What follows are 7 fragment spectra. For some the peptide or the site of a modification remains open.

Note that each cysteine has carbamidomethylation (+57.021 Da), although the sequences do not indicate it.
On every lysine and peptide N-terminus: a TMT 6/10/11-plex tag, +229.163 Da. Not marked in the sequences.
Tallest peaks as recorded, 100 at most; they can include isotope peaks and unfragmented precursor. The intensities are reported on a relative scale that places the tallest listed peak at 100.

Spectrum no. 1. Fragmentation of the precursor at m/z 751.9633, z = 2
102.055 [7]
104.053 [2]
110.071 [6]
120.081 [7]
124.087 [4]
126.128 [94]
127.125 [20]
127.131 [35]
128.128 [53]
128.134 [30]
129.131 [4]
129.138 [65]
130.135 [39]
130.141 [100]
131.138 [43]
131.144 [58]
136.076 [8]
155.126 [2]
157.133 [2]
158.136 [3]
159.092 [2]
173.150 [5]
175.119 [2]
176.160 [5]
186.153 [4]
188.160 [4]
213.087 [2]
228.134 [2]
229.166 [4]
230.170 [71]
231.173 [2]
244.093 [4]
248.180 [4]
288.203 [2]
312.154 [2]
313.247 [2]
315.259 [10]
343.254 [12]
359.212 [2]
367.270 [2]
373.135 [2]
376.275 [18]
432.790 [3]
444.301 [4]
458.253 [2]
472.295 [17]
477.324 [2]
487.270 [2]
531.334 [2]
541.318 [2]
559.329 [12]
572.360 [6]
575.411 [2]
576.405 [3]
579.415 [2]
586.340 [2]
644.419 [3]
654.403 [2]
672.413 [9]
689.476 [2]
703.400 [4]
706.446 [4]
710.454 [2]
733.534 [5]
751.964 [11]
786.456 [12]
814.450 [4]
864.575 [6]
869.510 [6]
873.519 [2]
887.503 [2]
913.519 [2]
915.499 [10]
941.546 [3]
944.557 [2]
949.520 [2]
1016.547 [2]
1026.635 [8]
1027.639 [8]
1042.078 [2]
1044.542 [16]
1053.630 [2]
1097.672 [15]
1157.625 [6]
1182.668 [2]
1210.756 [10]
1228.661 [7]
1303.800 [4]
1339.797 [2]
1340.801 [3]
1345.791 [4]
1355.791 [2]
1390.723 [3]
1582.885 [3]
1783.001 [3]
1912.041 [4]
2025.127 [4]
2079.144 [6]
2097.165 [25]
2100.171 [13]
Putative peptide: EQVLDVLTK (fairly high, 90%)
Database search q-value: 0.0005 | Protein: NAD-capped RNA hydrolase NUDT12 (NUDT12, Q9BQG2) | Organism: Homo sapiens | Residues whose order the peaks leave open: L4-D5
What each peak is:
* 130.141 = reporter ion
* 126.128 = reporter ion
* 230.170 = tag ion
* 129.138 = reporter ion
* 131.144 = reporter ion
* 128.128 = reporter ion
* 131.138 = reporter ion
* 130.135 = reporter ion
* 127.131 = reporter ion
* 128.134 = reporter ion
* 127.125 = reporter ion
* 376.275 = y1
* 786.456 = a5
* 751.964 = precursor++
* 102.055 = imm E
* 814.450 = b5
* 129.131 = reporter ion
* 487.270 = b2
* 359.212 = b1
* 477.324 = y2
* 586.340 = b3
* 231.173 = tag ion 13C
* 689.476 = y4
* 913.519 = b6

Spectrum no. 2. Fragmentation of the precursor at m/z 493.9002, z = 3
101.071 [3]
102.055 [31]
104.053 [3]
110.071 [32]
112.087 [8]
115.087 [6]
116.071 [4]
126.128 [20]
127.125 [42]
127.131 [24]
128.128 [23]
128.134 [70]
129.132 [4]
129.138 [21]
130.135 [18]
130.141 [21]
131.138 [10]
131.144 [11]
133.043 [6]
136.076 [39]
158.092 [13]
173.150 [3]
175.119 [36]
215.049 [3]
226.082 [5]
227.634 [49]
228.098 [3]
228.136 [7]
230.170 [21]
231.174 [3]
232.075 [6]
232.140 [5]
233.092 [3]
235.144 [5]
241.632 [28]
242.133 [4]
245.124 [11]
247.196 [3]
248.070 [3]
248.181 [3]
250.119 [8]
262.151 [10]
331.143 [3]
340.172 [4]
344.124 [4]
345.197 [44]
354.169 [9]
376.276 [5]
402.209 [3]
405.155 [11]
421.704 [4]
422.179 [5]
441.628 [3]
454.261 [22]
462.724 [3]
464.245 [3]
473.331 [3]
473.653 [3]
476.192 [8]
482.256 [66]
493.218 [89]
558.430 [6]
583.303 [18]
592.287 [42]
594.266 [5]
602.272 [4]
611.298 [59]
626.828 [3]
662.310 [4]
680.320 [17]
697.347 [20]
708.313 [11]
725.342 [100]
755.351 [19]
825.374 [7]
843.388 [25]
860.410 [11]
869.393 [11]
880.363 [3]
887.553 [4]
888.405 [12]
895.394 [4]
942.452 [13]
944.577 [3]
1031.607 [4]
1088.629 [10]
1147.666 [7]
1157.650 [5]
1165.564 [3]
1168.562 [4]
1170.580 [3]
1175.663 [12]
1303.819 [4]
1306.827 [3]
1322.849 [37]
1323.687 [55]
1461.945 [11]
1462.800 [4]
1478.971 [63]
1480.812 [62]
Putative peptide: DHENYVACSR (high, 99%)
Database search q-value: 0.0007 | Protein: Small G protein signaling modulator 3 (SGSM3, Q96HU1) | Organism: Homo sapiens | Residues whose order the peaks leave open: V6-A7
What each peak is:
* 725.342 = b4
* 128.134 = reporter ion
* 482.256 = b2
* 611.298 = b3
* 345.197 = b1
* 127.125 = reporter ion
* 592.287 = y5
* 136.076 = imm Y
* 175.119 = y1
* 110.071 = imm H
* 102.055 = imm E
* 241.632 = b2++
* 127.131 = reporter ion
* 128.128 = reporter ion
* 454.261 = a2
* 130.141 = reporter ion
* 230.170 = tag ion
* 129.138 = reporter ion
* 126.128 = reporter ion
* 697.347 = a4
* 755.351 = y6
* 583.303 = a3
* 130.135 = reporter ion
* 158.092 = y1-NH3
* 888.405 = b5
* 131.144 = reporter ion
* 405.155 = y3-NH3
* 245.124 = y2-NH3
* 869.393 = y7
* 860.410 = a5
* 708.313 = b4-NH3
* 262.151 = y2
* 131.138 = reporter ion
* 354.169 = b4-H2O++
* 476.192 = y4-NH3
* 112.087 = imm R-NH3
* 232.075 = int(AC)
* 133.043 = imm C(cam)
* 422.179 = y3
* 242.133 = b2++ 13C
* 129.132 = reporter ion
* 464.245 = b2-H2O
* 248.070 = int(CS)
* 231.174 = tag ion 13C
* 331.143 = int(VAC)

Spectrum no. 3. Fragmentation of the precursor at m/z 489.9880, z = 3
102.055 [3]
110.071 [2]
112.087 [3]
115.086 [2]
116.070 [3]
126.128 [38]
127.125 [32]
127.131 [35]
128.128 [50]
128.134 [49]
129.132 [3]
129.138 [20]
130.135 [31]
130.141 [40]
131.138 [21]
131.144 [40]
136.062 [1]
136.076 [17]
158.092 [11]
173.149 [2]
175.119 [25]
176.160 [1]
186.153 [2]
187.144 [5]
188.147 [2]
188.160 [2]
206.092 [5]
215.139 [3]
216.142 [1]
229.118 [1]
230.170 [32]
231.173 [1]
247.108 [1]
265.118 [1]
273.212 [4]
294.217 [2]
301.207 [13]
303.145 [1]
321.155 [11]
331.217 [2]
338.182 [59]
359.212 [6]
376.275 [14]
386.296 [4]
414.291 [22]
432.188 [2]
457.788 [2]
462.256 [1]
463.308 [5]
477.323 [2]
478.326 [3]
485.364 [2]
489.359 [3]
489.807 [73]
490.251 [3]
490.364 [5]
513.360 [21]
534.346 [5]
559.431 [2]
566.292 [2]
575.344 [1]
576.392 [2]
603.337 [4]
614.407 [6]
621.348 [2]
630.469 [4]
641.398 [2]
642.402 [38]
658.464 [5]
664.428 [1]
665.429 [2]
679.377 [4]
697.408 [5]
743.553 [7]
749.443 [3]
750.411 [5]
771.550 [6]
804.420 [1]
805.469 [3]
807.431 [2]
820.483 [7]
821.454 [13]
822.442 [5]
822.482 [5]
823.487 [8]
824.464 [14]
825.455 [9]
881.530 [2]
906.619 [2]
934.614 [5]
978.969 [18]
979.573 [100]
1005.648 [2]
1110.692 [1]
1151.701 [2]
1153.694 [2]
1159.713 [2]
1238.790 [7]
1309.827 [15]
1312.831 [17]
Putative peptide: KALYASK (medium, 70%); else KAIYASK (very low, 15%)
The sequence fits with Ile and with Leu.
What each peak is for the leading candidate:
* 128.128 = reporter ion
* 128.134 = reporter ion
* 130.141 = reporter ion
* 131.144 = reporter ion
* 126.128 = reporter ion
* 127.131 = reporter ion
* 127.125 = reporter ion
* 230.170 = tag ion
* 130.135 = reporter ion
* 131.138 = reporter ion
* 129.138 = reporter ion
* 136.076 = imm Y
* 376.275 = y1
* 743.553 = a3
* 771.550 = b3
* 658.464 = b2
* 463.308 = y2
* 697.408 = y4
* 934.614 = b4
* 534.346 = y3
* 630.469 = a2
* 129.132 = reporter ion
* 559.431 = a1
* 294.217 = b1++
* 881.530 = y6
* 906.619 = a4
* 1005.648 = b5
* 231.173 = tag ion 13C

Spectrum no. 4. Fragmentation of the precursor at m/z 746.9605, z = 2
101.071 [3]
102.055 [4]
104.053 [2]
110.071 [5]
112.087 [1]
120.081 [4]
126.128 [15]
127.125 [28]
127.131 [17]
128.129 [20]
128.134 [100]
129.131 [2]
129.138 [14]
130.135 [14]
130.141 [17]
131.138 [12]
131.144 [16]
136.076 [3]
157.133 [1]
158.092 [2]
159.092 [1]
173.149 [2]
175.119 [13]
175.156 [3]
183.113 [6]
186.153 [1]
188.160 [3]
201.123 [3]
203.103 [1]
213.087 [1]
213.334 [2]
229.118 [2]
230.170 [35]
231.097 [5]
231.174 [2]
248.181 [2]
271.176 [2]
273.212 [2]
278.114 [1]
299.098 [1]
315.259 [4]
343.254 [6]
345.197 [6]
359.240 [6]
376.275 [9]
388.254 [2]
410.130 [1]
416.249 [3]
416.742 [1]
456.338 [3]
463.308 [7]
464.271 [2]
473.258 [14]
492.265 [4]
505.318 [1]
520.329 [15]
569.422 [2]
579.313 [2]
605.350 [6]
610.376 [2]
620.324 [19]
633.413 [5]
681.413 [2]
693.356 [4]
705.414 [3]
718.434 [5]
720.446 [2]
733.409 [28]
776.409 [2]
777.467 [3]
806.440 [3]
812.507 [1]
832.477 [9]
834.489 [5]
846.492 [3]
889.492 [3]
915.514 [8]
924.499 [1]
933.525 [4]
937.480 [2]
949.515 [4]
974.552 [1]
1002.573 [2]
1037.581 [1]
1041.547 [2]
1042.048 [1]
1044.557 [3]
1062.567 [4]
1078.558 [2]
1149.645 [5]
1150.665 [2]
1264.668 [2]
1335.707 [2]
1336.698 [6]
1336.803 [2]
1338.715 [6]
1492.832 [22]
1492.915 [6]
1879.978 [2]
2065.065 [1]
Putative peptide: ILLNEAFSK (fairly high, 90%)
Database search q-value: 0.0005 | Protein: Calpain-8 (CAPN8, A6NHC0) | Organism: Homo sapiens | Residues whose order the peaks leave open: N4-E5
What each peak is:
* 128.134 = reporter ion
* 230.170 = tag ion
* 127.125 = reporter ion
* 128.129 = reporter ion
* 127.131 = reporter ion
* 130.141 = reporter ion
* 131.144 = reporter ion
* 126.128 = reporter ion
* 129.138 = reporter ion
* 130.135 = reporter ion
* 131.138 = reporter ion
* 376.275 = y1
* 463.308 = y2
* 1492.915 = precursor
* 343.254 = b1
* 315.259 = a1
* 120.081 = imm F
* 102.055 = imm E
* 456.338 = b2
* 231.174 = tag ion 13C
* 681.413 = y4
* 569.422 = b3
* 610.376 = y3
* 1150.665 = y8
* 129.131 = reporter ion
* 812.507 = b5
* 924.499 = y6
* 1037.581 = y7

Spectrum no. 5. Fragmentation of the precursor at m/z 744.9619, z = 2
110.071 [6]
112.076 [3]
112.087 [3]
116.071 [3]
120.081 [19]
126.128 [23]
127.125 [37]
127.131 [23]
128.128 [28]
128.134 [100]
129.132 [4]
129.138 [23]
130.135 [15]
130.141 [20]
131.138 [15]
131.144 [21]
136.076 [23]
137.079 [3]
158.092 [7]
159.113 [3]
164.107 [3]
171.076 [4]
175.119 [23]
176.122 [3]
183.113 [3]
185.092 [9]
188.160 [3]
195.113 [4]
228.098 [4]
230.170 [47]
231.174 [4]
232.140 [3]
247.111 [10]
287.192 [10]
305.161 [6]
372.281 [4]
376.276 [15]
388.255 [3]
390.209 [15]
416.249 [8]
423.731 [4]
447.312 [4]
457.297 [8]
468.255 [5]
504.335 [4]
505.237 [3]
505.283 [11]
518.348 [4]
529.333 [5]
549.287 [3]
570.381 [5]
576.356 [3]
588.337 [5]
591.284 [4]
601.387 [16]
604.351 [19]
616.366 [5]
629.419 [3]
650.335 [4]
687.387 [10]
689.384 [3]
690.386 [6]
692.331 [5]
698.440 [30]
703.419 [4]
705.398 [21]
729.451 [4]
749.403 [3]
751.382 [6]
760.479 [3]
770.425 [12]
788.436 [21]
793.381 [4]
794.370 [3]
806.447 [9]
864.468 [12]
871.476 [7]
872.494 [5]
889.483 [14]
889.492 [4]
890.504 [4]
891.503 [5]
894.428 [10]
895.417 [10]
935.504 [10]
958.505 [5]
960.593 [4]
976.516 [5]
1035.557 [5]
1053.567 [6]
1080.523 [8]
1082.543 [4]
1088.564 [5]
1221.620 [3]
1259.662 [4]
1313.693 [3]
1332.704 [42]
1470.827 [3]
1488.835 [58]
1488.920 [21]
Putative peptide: WLSLLEAAK (fairly high, 90%)
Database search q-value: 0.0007 | Protein: Nesprin-2 (SYNE2, Q8WXH0) | Organism: Homo sapiens | Residues whose order the peaks leave open: L5-E6
What each peak is:
* 128.134 = reporter ion
* 230.170 = tag ion
* 127.125 = reporter ion
* 128.128 = reporter ion
* 126.128 = reporter ion
* 129.138 = reporter ion
* 127.131 = reporter ion
* 131.144 = reporter ion
* 1488.920 = precursor
* 130.141 = reporter ion
* 130.135 = reporter ion
* 376.276 = y1
* 131.138 = reporter ion
* 416.249 = b1
* 616.366 = b3
* 529.333 = b2
* 518.348 = y3
* 729.451 = b4
* 129.132 = reporter ion
* 960.593 = y7
* 231.174 = tag ion 13C
* 447.312 = y2
* 760.479 = y5
* 388.255 = a1

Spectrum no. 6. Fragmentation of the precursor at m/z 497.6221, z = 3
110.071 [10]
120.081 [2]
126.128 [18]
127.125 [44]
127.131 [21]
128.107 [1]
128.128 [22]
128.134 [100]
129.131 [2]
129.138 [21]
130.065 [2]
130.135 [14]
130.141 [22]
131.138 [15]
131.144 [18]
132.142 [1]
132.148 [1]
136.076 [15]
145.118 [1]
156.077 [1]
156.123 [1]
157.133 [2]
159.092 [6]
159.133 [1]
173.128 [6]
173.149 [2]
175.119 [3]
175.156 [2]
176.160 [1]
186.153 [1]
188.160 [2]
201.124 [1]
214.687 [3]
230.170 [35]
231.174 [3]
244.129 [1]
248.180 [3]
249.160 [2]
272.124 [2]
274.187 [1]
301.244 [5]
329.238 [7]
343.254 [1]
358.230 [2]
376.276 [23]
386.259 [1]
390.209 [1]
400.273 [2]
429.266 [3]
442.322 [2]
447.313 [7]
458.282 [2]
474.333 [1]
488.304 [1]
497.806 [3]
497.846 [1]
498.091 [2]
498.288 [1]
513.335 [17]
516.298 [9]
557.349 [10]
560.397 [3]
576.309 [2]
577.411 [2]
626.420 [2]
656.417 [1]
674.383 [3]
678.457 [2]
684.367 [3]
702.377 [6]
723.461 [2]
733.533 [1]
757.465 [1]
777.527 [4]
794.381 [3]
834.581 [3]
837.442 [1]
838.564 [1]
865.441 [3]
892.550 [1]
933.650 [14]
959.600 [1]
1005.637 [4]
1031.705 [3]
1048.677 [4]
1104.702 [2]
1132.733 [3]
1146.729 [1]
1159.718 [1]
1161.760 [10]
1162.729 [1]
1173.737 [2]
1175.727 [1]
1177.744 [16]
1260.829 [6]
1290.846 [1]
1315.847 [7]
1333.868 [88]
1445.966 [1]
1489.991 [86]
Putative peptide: QASWYIHK (high, 99%)
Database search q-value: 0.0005 | Protein: Dihydropyrimidine dehydrogenase [NADP(+)] (DPYD, Q12882) | Organism: Homo sapiens | Residues whose order the peaks leave open: none
What each peak is:
* 128.134 = reporter ion
* 127.125 = reporter ion
* 230.170 = tag ion
* 376.276 = y1
* 128.128 = reporter ion
* 130.141 = reporter ion
* 129.138 = reporter ion
* 127.131 = reporter ion
* 131.144 = reporter ion
* 126.128 = reporter ion
* 513.335 = y2
* 131.138 = reporter ion
* 136.076 = imm Y
* 130.135 = reporter ion
* 110.071 = imm H
* 516.298 = b3
* 702.377 = b4
* 159.092 = imm W
* 865.441 = b5
* 674.383 = a4
* 231.174 = tag ion 13C
* 429.266 = b2
* 684.367 = b4-H2O
* 129.131 = reporter ion
* 626.420 = y3
* 358.230 = b1
* 837.442 = a5
* 488.304 = a3
* 132.142 = reporter ion 13C
* 132.148 = reporter ion 13C

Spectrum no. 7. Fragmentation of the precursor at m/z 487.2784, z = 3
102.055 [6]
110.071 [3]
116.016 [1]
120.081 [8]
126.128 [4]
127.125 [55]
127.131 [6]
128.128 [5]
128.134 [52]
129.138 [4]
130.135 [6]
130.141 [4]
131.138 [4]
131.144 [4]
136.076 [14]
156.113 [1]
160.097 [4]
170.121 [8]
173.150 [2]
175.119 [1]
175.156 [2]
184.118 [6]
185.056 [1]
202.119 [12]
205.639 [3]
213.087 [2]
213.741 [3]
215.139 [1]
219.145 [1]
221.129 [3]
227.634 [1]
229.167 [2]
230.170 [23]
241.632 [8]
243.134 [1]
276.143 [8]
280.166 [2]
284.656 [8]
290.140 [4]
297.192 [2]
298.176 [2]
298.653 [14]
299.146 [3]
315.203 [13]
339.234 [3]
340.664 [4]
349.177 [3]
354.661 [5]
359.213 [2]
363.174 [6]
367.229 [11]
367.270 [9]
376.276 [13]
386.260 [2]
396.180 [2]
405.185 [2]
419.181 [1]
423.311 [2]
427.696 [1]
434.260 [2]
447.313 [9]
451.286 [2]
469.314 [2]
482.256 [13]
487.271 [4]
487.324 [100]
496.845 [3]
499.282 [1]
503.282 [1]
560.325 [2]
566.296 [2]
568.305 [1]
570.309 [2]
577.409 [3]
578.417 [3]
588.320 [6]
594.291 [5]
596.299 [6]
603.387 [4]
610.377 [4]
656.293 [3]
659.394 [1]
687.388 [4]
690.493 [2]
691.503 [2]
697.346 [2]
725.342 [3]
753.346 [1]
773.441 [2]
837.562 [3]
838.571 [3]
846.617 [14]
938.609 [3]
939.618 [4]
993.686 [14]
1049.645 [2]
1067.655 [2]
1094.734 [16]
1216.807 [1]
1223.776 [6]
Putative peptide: EQTVYYAK (fairly high, 90%)
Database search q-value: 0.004 | Protein: Mitochondrial-processing peptidase subunit beta (PMPCB, O75439) | Organism: Homo sapiens | Residues whose order the peaks leave open: Q2-T3
What each peak is:
* 127.125 = reporter ion
* 128.134 = reporter ion
* 230.170 = tag ion
* 136.076 = imm Y
* 376.276 = y1
* 447.313 = y2
* 102.055 = imm E
* 588.320 = b3
* 130.135 = reporter ion
* 127.131 = reporter ion
* 128.128 = reporter ion
* 610.377 = y3
* 129.138 = reporter ion
* 130.141 = reporter ion
* 131.144 = reporter ion
* 131.138 = reporter ion
* 687.388 = b4
* 126.128 = reporter ion
* 570.309 = b3-H2O
* 773.441 = y4
* 359.213 = b1
* 560.325 = a3
* 659.394 = a4

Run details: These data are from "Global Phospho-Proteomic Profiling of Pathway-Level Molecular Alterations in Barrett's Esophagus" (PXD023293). Biological source: Homo sapiens. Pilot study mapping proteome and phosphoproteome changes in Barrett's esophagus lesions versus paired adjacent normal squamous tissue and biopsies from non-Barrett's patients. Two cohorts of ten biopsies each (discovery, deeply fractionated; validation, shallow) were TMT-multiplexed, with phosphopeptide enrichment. Digestion of the proteins employed trypsin. The peptides were measured on Q Exactive HF-X. Peaks come from MaxQuant's processed lists, in which most multiply charged fragments are given as 1+.